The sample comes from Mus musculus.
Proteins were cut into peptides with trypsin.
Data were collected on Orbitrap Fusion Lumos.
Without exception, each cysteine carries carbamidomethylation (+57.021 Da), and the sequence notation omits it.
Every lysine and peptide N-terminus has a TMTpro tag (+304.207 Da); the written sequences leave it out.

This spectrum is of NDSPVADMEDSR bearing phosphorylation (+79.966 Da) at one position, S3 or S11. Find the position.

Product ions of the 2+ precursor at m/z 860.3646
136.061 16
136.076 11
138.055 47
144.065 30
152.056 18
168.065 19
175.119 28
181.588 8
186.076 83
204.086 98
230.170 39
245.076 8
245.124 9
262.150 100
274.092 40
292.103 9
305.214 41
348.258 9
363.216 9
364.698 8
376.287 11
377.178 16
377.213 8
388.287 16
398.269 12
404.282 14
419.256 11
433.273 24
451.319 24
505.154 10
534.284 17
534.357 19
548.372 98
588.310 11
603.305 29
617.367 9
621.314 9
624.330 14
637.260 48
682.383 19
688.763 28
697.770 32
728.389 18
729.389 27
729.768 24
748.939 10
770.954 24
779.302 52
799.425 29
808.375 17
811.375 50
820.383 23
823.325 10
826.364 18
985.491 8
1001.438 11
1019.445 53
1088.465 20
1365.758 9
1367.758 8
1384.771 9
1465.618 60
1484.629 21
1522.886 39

The modification is placed on S3, which gives NDS(ph)PVADMEDSR. When tested against y(2) at 262.150, y(5) at 637.260 and y(9) at 1019.445, the placement at S3 holds and the placement at S11 does not.

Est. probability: 99%
Peak labels:
* 175.12 = y(1)
* 245.12 = y(2)-NH3
* 262.15 = y(2)
* 305.21 = intact tag
* 377.18 = y(3)
* 419.26 = b(1)
* 534.28 = b(2)
* 603.31 = b(3)-H3PO4
* 637.26 = y(5)
* 799.43 = b(5)-H3PO4
* 811.38 = precursor-H3PO4^2
* 823.33 = y(7)
* 985.49 = b(7)-H3PO4
* 1001.44 = y(9)-H2O
* 1019.45 = y(9)
* 1088.47 = y(10)-H3PO4